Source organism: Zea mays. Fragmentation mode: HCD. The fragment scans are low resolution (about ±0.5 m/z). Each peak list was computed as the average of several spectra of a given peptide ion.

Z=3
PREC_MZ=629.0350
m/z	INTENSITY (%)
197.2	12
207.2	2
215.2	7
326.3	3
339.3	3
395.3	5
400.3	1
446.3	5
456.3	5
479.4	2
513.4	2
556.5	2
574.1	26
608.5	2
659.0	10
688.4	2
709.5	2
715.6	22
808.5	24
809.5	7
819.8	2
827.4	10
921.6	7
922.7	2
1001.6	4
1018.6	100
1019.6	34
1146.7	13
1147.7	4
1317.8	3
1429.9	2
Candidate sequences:
  LTQILGIKPISFQDGVR, 0.99
Molecular formula: C86H145N23O24 | Explained intensity: 91% | Cleavages seen: 8 of 16 | Order taken from the database: L1-T2, Q3-I4, G6-I7, S11-Q13, D14-R17
Fragment matches: b2-H2O at 197.2; b2 at 215.2; b3-NH3 at 326.3; y4 at 446.3; b4 at 456.3; y10²⁺ or b11-H2O²⁺ at 574.1; b6-H2O at 608.5; y12²⁺ at 659.0; y13²⁺ at 715.6; y7 at 808.5; y7+i at 809.5; y15-H2O²⁺ or y15-NH3²⁺ at 827.4; y8 at 921.6; y8+i at 922.7; y9-NH3 at 1001.6; y9 at 1018.6; y9+i at 1019.6; y10 at 1146.7; y13 at 1429.9